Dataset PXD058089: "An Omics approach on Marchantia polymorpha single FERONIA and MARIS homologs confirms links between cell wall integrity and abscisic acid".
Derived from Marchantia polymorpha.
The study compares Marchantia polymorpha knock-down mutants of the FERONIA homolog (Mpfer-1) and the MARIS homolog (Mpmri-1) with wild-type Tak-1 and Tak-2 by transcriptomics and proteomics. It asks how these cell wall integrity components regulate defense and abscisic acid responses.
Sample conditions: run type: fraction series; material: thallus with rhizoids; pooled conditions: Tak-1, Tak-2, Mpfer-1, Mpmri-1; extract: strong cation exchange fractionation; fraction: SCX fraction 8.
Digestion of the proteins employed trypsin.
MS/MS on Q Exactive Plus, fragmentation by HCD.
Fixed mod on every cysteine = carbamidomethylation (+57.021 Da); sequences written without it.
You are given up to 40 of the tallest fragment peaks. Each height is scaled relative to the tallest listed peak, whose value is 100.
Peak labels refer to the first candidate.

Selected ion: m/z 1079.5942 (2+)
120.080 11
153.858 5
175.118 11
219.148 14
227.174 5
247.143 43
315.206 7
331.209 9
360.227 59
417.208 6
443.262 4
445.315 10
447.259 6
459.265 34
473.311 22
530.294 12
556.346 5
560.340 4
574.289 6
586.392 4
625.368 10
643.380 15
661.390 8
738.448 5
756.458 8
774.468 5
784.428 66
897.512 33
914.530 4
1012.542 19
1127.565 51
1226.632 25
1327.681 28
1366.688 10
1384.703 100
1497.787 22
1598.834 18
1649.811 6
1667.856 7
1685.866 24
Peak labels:
y1	175.118
y3	331.209
y4	459.265
y5	574.289
y7	784.428
y8	897.512
y9	1012.542
y10	1127.565
y11	1226.632
y12	1327.681
y13	1384.703
y14	1497.787
y15	1598.834
y16	1685.866
b2	247.143
b3	360.227
b4	473.311
b5	560.340
b6	661.390
b7	774.468
y13-H2O	1366.688
y16-H2O	1667.856
b6-H2O	643.380
b7-H2O	756.458
b9-H2O	914.530
a2	219.148
a4	445.315
internal LL	227.174
imm(F)	120.080
Possible sequences: {"FVLLSTLGTVDDLPLDQGVR": "confident, 99%"}
Chemical formula: C97H160N24O31; Calculated monoisotopic mass: 2157.1681 Da; Intensity explained: 91%; Backbone bonds with an ion: 16 of 19; Precursor neutral mass: 2157.174 Da